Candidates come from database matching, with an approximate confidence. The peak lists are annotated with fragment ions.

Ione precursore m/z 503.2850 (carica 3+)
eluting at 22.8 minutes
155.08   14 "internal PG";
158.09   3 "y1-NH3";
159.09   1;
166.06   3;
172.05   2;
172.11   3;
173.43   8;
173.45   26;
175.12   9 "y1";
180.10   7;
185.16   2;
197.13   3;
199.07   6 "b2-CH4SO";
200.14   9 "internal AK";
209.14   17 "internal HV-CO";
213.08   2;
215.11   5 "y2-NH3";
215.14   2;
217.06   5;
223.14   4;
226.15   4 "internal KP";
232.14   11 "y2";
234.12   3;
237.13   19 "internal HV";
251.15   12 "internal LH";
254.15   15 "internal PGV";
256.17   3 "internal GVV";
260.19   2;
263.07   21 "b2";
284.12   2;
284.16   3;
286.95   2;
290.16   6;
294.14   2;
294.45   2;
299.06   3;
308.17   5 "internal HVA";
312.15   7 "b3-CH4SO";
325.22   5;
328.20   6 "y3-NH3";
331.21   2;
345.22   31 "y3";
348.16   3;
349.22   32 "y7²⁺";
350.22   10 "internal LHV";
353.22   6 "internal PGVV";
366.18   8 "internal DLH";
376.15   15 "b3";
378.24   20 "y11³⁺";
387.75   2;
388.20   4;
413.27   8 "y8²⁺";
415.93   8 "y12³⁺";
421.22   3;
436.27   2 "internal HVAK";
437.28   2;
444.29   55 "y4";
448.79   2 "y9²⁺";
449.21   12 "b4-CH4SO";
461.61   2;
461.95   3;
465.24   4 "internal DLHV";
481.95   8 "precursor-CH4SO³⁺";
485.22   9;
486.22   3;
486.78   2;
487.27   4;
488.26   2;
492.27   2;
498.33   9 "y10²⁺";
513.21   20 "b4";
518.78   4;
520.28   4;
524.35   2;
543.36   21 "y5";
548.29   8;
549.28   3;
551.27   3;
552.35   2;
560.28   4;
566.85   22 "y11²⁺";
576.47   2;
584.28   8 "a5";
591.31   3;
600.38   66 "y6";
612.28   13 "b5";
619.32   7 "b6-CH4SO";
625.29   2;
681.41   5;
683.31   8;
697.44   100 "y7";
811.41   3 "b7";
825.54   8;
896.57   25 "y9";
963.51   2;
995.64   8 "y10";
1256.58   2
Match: M[Oxidation]DLHVAKPGVVIGR
Certainty: 99%
Mods: oxidation on M1; Molecular formula: C66H114N20O18S; Precursor error: -0.6 ppm; Intensity explained: 77%; Backbone bonds with an ion: 12 of 13; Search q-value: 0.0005; Protein: Small ribosomal subunit protein uS3 (rpsC, Q18CG5); Location: 67-80; Stretches of unproven order: M1-D2

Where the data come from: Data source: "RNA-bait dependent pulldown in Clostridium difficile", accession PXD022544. The biological source of the sample is Clostridioides difficile 630. Sample conditions: strain: 630; material: cell lysate; extract: RNA-bait pull-down eluate (streptavidin beads). Digestion was done with trypsin. Precursors were fragmented using HCD; instrument: Orbitrap Fusion.